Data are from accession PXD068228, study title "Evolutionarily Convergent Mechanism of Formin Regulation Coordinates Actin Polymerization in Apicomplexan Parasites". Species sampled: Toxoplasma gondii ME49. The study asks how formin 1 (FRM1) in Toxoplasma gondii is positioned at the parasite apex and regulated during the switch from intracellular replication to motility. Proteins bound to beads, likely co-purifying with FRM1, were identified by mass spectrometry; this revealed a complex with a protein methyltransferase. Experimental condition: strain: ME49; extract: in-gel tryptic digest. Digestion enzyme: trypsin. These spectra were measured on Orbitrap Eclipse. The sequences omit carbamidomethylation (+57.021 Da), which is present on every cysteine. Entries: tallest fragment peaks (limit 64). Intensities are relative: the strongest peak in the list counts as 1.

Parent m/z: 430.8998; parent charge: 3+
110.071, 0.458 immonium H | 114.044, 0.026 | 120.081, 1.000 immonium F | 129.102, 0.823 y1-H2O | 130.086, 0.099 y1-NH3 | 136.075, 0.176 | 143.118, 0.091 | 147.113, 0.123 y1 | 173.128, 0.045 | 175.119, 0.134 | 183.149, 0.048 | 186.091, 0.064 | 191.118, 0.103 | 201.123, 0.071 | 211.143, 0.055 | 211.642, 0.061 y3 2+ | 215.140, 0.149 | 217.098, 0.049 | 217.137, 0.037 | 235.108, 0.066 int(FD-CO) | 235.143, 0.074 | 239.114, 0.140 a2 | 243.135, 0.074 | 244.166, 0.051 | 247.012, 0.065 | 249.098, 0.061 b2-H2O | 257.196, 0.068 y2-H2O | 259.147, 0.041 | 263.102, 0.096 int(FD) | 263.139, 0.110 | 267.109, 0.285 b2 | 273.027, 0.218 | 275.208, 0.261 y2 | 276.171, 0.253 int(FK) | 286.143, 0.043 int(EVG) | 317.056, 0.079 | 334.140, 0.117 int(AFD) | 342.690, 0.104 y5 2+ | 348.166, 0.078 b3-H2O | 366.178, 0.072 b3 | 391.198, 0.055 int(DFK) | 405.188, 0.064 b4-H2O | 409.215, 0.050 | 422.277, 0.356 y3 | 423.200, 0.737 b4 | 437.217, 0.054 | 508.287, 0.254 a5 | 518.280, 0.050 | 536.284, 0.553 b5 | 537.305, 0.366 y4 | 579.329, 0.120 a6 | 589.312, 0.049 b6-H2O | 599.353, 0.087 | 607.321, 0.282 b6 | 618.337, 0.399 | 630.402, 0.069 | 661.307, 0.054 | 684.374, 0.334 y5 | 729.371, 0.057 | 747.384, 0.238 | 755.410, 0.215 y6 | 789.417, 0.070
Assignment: HEVGLAFDFKK (prob. 99%)
Modifications: none
Formula: C61H91N15O16
Precursor mass error: +0.6 ppm
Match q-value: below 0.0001
From protein: Cwf21 protein (TGME49_282140, S8F6P8)
Protein positions: 178-188
Taxon: Toxoplasma gondii
Precursor neutral mass: 1289.678 Da
Order not fixed by the main ion series: H1-E2